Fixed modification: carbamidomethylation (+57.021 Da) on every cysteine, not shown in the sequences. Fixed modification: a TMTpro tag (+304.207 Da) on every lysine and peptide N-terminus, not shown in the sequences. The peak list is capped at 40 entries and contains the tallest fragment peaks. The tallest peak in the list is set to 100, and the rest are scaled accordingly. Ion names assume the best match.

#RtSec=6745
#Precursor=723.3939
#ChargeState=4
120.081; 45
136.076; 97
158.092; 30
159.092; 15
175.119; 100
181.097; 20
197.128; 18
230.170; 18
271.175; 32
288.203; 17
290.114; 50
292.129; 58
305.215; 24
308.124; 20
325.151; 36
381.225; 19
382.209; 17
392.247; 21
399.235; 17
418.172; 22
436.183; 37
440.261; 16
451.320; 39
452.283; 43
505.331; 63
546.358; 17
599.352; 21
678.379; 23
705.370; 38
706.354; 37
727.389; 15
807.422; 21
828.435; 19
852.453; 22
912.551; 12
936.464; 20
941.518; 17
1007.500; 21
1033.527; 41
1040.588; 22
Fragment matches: y1 (175.119) | y4 (440.261) | y6 (727.389) | y7 (828.435) | y8 (941.518) | y9 (1040.588) | b1 (392.247) | b2 (505.331) | y1-NH3 (158.092) | imm(Y) (136.076) | imm(W) (159.092) | intact tag (305.215)
Top candidate: SIPPYNTEVTETTIVITWTPAPR
Probability correct: 0.90
Could also be: none close
PTMs: only the fixed ones
Molecular formula: C126[13C]7H209N29[15N]2O40
Mass error: +0.6 ppm
Intensity explained: 36%
Bonds covered: 8 of 22
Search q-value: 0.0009
Taxon: Mus musculus

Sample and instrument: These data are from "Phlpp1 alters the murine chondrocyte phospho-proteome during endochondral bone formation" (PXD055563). The sample was prepared from Mus musculus. Cleavage enzyme: trypsin. Which instrument? Orbitrap Fusion Lumos.